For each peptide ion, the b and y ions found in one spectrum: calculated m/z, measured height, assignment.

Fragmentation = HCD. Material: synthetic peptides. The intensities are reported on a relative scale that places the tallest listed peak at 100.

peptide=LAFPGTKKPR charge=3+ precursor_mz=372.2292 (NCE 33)
175.119	4	y1
185.128	7	b2
264.684	1	y4++
272.172	8	y2
315.208	3	y5++
332.197	1	b3
343.719	11	y6++
392.245	100	y7++
400.267	10	y3
465.780	12	y8++
501.298	3	y9++
528.362	8	y4
629.409	7	y5
686.431	21	y6
783.484	22	y7

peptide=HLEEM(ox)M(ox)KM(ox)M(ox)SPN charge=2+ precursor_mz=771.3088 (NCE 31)
230.114	72	y2
251.150	56	b2
317.146	9	y3
380.193	6	b3
509.235	9	b4
656.756	9	b10++
739.311	100	y6
931.401	7	b7

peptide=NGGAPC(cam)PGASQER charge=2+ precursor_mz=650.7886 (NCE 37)
172.072	33	b2
175.119	6	y1
229.093	60	b3
300.130	10	b4
304.162	1	y2
372.685	8	y7++
397.183	1	b5
432.220	2	y3
452.701	6	y8++
501.227	8	y9++
519.252	7	y4
536.746	1	y10++
557.214	1	b6
590.289	3	y5
647.311	8	y6
744.363	100	y7
904.394	12	y8
1001.447	89	y9
1072.484	3	y10
1129.505	2	y11
1186.527	1	y12

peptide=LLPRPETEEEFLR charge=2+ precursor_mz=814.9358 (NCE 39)
175.119	100	y1
227.175	9	b2
288.203	11	y2
435.271	25	y3
480.329	14	b4
564.314	19	y4
575.275	9	y9++
693.357	16	y5
701.852	23	y11++
706.425	11	b6
923.447	33	y7
936.515	21	b8
1052.490	12	y8
1065.557	25	b9
1149.542	95	y9
1194.600	32	b10
1341.668	12	b11

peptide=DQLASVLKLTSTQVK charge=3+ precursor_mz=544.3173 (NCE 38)
147.113	48	y1
244.093	100	b2
246.181	21	y2
357.177	10	b3
374.240	5	y3
428.214	1	b4
452.777	12	y8++
475.287	12	y4
509.319	8	y9++
558.853	4	y10++
562.320	23	y5
602.369	10	y11++
637.888	12	y12++
663.367	51	y6
694.430	5	y13++
776.451	55	y7
904.546	33	y8
1017.630	17	y9
1203.731	2	y11

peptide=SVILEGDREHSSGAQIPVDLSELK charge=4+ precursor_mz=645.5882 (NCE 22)
147.113	1	y1
187.108	2	b2
260.197	2	y2
300.192	1	b3
413.276	1	b4
450.755	82	y8++
476.271	2	y4
507.298	4	y9++
522.922	12	b15+++
560.616	3	b16+++
568.788	1	b10++
589.356	2	y5
592.967	2	b17+++
704.383	12	y6
719.850	11	b14++
783.879	100	b15++
798.415	1	y22+++
803.451	6	y7
840.421	55	b16++
900.504	49	y8
1013.588	1	y9

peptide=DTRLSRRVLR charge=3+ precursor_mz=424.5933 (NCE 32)
175.119	100	y1
194.139	3	y3++
217.082	14	b2
272.190	36	y4++
288.203	20	y2
350.240	18	y5++
365.204	21	b6++
373.183	16	b3
387.271	41	y3
393.756	7	y6++
443.254	10	b7++
450.299	26	y7++
492.789	14	b8++
543.373	13	y4
549.331	39	b9++
573.299	6	b5
729.400	6	b6

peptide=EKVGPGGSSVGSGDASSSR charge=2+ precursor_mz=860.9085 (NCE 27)
175.119	5	y1
258.145	19	b2
349.183	7	y3
357.213	64	b3
414.235	25	b4
507.252	59	y5
654.295	53	y15++
679.301	8	y7
682.805	83	y16++
712.362	5	b8
732.340	97	y17++
766.333	9	y8
796.387	44	y18++
799.394	7	b9
823.354	51	y9
898.463	13	b10
922.422	18	y10
1009.454	22	y11
1096.487	21	y12
1153.508	20	y13
1210.529	12	y14
1214.565	33	b14
1307.582	58	y15
1364.604	100	y16
1463.672	28	y17

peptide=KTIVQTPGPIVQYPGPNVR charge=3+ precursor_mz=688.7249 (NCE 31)
175.119	9	y1
320.182	21	y6++
401.714	5	y7++
413.245	2	b8++
461.771	8	b9++
485.283	3	y4
518.313	11	b10++
542.305	11	y5
631.877	3	b12++
639.357	100	y6
671.409	14	b6
697.383	5	y13++
713.409	2	b13++
802.421	23	y7
825.483	11	b8
930.479	15	y8
1029.548	6	y9
1035.620	9	b10
1134.688	4	b11
1262.747	3	b12

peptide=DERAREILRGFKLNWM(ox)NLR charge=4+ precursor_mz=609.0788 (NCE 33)
175.119	100	y1
245.077	21	b2
288.203	20	y2
314.662	38	b5++
368.184	9	y5++
379.183	15	b6++
380.548	8	b9+++
399.555	17	b10+++
402.246	33	y3
491.276	37	b12+++
492.267	10	b8++
528.970	41	b13+++
549.281	45	y4
559.652	12	y13+++
566.985	76	b14+++
570.318	26	b9++
598.828	77	b10++
602.666	12	y14+++
628.316	17	b5
629.011	54	b15+++
672.363	36	b11++
678.023	23	b16+++
716.037	17	b17+++
735.361	44	y5
736.410	32	b12++
792.952	21	b13++
838.974	20	y13++
849.974	22	b14++

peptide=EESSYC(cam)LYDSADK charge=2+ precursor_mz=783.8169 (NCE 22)
147.113	6	y1
259.092	30	b2
262.140	11	y2
333.177	8	y3
346.124	8	b3
420.209	21	y4
433.157	5	b4
486.211	3	y8++
535.236	43	y5
567.742	14	y9++
596.220	7	b5
611.258	9	y10++
654.774	24	y11++
698.299	70	y6
719.296	3	y12++
756.250	3	b6
811.383	47	y7
869.335	5	b7
971.414	100	y8
1032.398	2	b8
1134.477	37	y9
1147.425	3	b9
1221.509	20	y10
1234.457	1	b10
1305.494	1	b11
1308.541	46	y11
1420.521	2	b12
1437.584	1	y12

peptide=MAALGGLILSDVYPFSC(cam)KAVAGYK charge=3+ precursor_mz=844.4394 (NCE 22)
147.113	1	y1
203.085	18	b2
274.122	50	b3
367.198	1	y3
387.206	24	b4
444.228	8	b5
501.249	8	b6
614.333	26	b7
695.845	5	y12++
727.417	15	b8
745.379	4	y13++
802.893	12	y14++
840.501	8	b9
846.409	38	y15++
902.951	56	y16++
959.493	50	y17++
1016.035	11	y18++
1044.545	37	y19++
1073.056	100	y20++
1129.598	26	y21++
1130.566	10	y10
1141.629	2	b12
1165.117	22	y22++
1200.635	8	y23++
1227.619	6	y11
1390.682	1	y12

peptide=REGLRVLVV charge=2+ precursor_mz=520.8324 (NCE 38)
118.086	25	y1
217.155	36	y2
286.151	15	b2
306.682	100	b5++
330.239	3	y3
343.172	10	b3
356.217	26	b6++
412.759	58	b7++
456.257	32	b4
462.293	38	b8++
585.408	3	y5
698.492	4	y6
755.514	74	y7
824.510	5	b7
884.556	66	y8